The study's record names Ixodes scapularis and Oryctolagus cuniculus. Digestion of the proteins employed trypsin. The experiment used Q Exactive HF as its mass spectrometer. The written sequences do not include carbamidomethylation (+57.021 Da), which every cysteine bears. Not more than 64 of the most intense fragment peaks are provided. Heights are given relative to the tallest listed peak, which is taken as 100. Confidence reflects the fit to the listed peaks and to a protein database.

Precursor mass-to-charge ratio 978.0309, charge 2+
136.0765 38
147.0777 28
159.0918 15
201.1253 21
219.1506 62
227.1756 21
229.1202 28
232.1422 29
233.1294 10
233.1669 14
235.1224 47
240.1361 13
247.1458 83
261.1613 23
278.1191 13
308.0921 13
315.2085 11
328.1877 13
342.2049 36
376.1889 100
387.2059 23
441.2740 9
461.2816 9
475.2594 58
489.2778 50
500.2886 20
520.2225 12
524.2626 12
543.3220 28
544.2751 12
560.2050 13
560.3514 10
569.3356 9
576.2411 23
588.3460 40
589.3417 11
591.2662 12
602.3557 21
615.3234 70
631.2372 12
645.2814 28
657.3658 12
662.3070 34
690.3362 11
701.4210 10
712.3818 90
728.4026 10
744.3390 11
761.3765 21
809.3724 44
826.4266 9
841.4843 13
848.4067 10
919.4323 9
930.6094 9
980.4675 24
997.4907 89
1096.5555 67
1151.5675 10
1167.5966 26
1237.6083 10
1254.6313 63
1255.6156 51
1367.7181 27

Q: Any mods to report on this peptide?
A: No, there is none to report.

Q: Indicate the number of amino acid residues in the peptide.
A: The peptide has 19 residues.

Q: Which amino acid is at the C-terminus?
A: Residue: leucine or isoleucine (L/I).

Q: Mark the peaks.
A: int(FLD) (376.1889), y7 (712.3818), y10 (997.4907), b2 (247.1458), y6 (615.3234), y11 (1096.5555), y13 (1254.6313), a2 (219.1506), b4 (475.2594), int(PH) (235.1224), b5 (588.3460), int(LDL) (342.2049), int(LD) (229.1202), y14 (1367.7181), y12 (1167.5966), y10-NH3 (980.4675), int(FL) (261.1613), int(LL) (227.1756), int(LS) (201.1253), int(FL-CO) (233.1669), b8-H2O (841.4843), int(PHAAF) (524.2626), y13-NH3 (1237.6083), a5 (560.3514), b6 (701.4210), y8 (826.4266)

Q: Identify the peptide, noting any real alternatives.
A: VFLDLLSAVGNNPHAAFGL
Probability: 0.99